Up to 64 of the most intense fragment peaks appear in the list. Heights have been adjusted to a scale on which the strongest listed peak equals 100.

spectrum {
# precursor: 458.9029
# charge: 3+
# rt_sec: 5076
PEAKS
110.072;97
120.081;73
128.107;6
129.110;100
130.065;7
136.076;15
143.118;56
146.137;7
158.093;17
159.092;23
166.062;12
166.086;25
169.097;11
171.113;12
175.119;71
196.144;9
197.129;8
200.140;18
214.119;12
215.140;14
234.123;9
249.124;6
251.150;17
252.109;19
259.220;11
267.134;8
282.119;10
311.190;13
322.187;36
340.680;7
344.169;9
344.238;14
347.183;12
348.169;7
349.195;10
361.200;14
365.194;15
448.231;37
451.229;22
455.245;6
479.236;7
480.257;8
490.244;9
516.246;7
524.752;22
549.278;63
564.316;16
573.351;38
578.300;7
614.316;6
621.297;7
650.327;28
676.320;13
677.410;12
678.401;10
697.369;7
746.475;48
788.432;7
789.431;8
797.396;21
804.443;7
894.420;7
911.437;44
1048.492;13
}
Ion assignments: y1 = 175.12, y2 = 361.20, y3 = 448.23, y4 = 549.28, y5 = 650.33, y6 = 797.40, y7 = 911.44, y8 = 1048.49, y8^2+ = 524.75, b2 = 214.12, b5 = 578.30, y1-NH3 = 158.09, y2-NH3 = 344.17, y7-NH3 = 894.42, y8-NH3^2+ = 516.25, int. FT = 249.12, int. IH = 251.15, int. HN = 252.11, int. NIH = 365.19, int. NIHN = 479.24, immonium H = 110.07, immonium F = 120.08, immonium W = 159.09
Hits:
1) VNIHNFTTSWR - 99%
Modified residues: none
Precursor mass error: +2.1 ppm
Cleavages seen: 9 of 10
Organism: Homo sapiens
Observed mass: 1373.687 Da

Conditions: The sample was sourced from Homo sapiens. Experimental condition: material: brain tissue, entorhinal cortex; clinical group: Alzheimer's disease (Braak stage III-IV); extract: NAS-d3 chemical acetylation, unenriched peptides (global proteome and acetylome). Digest: trypsin. Mass spectrometer Q Exactive HF, fragmentation HCD.